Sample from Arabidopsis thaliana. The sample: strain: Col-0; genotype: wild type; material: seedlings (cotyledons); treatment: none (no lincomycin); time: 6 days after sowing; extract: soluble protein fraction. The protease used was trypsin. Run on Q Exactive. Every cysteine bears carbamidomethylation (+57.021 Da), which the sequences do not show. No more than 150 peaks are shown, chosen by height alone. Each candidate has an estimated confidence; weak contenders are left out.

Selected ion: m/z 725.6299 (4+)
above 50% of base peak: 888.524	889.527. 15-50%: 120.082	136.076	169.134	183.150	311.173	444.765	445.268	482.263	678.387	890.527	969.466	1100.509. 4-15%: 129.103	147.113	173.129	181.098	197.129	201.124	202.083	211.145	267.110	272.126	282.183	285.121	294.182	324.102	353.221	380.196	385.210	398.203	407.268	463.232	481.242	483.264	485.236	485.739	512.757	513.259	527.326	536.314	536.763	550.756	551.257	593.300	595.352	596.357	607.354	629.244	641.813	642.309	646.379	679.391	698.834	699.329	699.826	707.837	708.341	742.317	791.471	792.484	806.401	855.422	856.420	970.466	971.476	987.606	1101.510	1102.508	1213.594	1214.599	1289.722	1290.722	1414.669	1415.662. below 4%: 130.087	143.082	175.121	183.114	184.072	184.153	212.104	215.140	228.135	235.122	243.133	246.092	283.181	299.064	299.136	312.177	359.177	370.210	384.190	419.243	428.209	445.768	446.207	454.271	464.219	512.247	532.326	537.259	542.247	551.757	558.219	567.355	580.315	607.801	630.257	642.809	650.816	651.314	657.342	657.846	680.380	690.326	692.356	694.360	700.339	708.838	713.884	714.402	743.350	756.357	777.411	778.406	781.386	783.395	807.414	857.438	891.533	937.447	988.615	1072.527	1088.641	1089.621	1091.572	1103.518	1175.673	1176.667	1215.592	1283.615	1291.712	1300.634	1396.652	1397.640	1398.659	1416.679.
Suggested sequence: YCPHALINMISNPVNSTVPIAAEIFK, 99%
Modifications: only the fixed ones; Elemental formula: C131H207N33O37S2; Calculated mass: 2898.4772 Da; Error: +4.6 ppm; Share of listed intensity explained: 79%; Backbone bonds with an ion: 20 of 25; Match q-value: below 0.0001; Residues whose order the peaks leave open: Y1-C2, P3-H4, A5-I7, T17-V18
Ions assigned: 120.08 F immonium, 129.10 y1-H2O, 130.09 y1-NH3, 136.08 Y immonium, 143.08 internal AA, 147.11 y1, 169.13 internal PV-CO, 173.13 internal IS-CO, 183.11 internal IS-H2O, 183.15 internal PI-CO, 184.07 internal SN-H2O, 184.15 internal PI-CO 13C, 197.13 internal PV, 201.12 internal IS, 202.08 internal SN, 211.15 internal PI, 212.10 internal NP, 215.14 internal EI-CO, 228.14 internal IN, 235.12 internal PH, 243.13 internal EI, 246.09 internal NM, 272.13 internal AAE, 282.18 internal PIA, 294.18 y2, 299.14 internal SNP, 311.17 internal NPV, 312.18 internal NPV 13C, 324.10 b2, 353.22 internal PIAA, 359.18 internal INM, 385.21 internal STVP, 398.20 internal SNPV, 407.27 y3, 419.24 internal PHAL, 444.77 y8++, 445.27 y8++ 13C, 445.77 y8++ 13C2, 446.21 internal NMIS, 482.26 internal PIAAE, 483.26 internal PIAAE 13C, 485.24 b8++, 485.74 b8++ 13C, 532.33 internal PHALI, 536.31 y4, 542.25 b9-NH3++, 550.76 b9++, 551.26 b9++ 13C, 551.76 b9++ 13C2, 558.22 b4, 595.35 internal PIAAEI, 596.36 internal PIAAEI 13C, 607.35 y5, 641.81 b11-H2O++, 642.31 b11-NH3++, 642.81 b11-NH3++ 13C, 650.82 b11++, 651.31 b11++ 13C, 678.39 y6, 679.39 y6 13C, 698.83 b12-H2O++, 707.84 b12++, 708.34 b12++ 13C, 708.84 b12++ 13C2, 756.36 b13++, 791.47 y7, 855.42 b7, 856.42 b7 13C, 888.52 y8, 889.53 y8 13C, 890.53 y8 13C2, 891.53 y8 13C3, 969.47 b8, 970.47 b8 13C, 971.48 b8 13C2, 1088.64 y10, 1100.51 b9, 1101.51 b9 13C, 1102.51 b9 13C2, 1103.52 b9 13C3, 1175.67 y11, 1176.67 y11 13C, 1213.59 b10, 1214.60 b10 13C, 1215.59 b10 13C2, 1289.72 y12, 1290.72 y12 13C, 1300.63 b11, 1396.65 b12-H2O, 1397.64 b12-NH3, 1414.67 b12, 1415.66 b12 13C